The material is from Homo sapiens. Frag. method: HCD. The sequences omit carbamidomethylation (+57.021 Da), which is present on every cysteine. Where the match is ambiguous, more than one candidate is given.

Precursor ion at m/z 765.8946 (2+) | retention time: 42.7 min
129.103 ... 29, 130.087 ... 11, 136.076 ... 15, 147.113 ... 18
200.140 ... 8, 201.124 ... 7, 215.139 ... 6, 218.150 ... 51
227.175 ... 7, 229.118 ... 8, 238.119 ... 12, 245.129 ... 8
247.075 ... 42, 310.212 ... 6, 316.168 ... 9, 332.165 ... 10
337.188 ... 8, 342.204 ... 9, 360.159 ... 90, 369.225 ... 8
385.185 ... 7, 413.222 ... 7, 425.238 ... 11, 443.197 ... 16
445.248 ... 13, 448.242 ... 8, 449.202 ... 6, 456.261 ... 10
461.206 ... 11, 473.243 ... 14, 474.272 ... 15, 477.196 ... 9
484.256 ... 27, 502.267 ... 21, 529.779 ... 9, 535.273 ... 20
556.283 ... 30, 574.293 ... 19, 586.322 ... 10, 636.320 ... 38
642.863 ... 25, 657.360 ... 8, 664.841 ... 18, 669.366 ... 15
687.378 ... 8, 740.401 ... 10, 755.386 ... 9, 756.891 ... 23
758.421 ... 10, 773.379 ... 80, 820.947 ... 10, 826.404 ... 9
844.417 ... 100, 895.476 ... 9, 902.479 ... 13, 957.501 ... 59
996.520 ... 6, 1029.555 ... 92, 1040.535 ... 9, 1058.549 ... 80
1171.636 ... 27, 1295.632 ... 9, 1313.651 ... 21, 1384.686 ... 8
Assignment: MDILTLAHTSTEAK, probability 99%
Modified residues: none
Molecular formula: C65H111N17O23S
Precursor error: -0.8 ppm
Intensity explained: 72%
Protein: Mucin-20 (MUC20, Q8N307)
Location: 157-170
Order taken from the database: M1-D2, T11-E12
Annotated peaks:
844.417	y8
360.159	b3
773.379	y7
1058.549	y10
957.501	y9
218.150	y2
247.075	b2
636.320	y6
556.283	b5-18
129.103	y1-18
1171.636	y11
642.863	y12(2+)
756.891	parent-18(2+)
1313.651	b12
535.273	y5
574.293	b5
147.113	y1
669.366	b6-18
473.243	b4
445.248	a4
130.087	y1-17
332.165	a3
586.322	y11(2+)
740.401	b7-18
1040.535	y10-18
529.779	y10(2+)
895.476	b8
826.404	y8-18
1295.632	b12-18
342.204	internal-DIL
448.242	y4
229.118	internal-DI
1384.686	b13
687.378	b6
200.140	y2-18
227.175	internal-IL
201.124	y2-17
996.520	b9
215.139	internal-LT